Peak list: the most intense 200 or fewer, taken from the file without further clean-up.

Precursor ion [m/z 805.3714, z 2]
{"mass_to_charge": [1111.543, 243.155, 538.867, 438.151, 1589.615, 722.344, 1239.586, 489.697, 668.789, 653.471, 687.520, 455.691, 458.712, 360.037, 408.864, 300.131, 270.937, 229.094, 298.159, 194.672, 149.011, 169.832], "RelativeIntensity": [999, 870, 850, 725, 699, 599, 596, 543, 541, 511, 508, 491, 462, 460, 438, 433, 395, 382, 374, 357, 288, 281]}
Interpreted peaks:
m/z 722.344: y7
m/z 1239.586: y12
m/z 229.094: b2 +NN
m/z 300.131: b3 +A
Best hit: NNAAESSTLSSASSQR, probability 0.90
Modifications: none | Molecular formula: C61H104N22O29 | Calculated monoisotopic mass: 1608.7340 Da | Error: -3.5 ppm | Bonds covered: 4 of 15 | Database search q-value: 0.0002 | From protein: Transcription factor TFIIIB component B'' homolog (Bdp1, Q571C7) | Organism: Mus musculus | Order taken from the database: E5-L9, S10-R16

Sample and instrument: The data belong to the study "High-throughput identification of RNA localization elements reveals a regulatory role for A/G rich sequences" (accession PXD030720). Material from Mus musculus was analysed. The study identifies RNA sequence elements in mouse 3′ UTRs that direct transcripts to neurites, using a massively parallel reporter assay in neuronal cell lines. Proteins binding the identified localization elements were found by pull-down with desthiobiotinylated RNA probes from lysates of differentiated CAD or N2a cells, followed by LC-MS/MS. Recorded for this sample: material: RNA pull-down eluate from differentiated neuronal cell lysate; extract: desthiobiotinylated RNA affinity purification. Proteins were digested with trypsin. Mass spectrometer: Q Exactive HF. These are deconvoluted peaks, so an ion of higher charge, the precursor included, can appear at its 1+ m/z.